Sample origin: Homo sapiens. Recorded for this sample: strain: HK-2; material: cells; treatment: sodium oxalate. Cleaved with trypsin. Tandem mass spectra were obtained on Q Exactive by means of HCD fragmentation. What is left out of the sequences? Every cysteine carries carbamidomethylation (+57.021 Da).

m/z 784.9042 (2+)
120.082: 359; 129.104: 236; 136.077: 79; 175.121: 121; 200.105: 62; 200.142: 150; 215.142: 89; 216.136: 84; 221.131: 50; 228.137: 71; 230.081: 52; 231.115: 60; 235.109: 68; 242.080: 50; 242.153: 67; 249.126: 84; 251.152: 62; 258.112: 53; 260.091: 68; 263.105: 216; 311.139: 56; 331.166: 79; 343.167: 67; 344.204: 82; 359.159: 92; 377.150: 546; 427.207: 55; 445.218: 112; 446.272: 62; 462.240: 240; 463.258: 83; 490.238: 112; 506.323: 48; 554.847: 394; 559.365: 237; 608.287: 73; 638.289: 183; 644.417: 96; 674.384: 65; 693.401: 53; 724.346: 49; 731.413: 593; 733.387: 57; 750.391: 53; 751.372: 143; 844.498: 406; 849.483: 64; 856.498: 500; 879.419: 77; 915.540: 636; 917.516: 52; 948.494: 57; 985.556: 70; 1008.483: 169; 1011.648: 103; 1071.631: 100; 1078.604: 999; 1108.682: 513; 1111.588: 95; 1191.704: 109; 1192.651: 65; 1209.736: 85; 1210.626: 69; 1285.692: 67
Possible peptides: unknown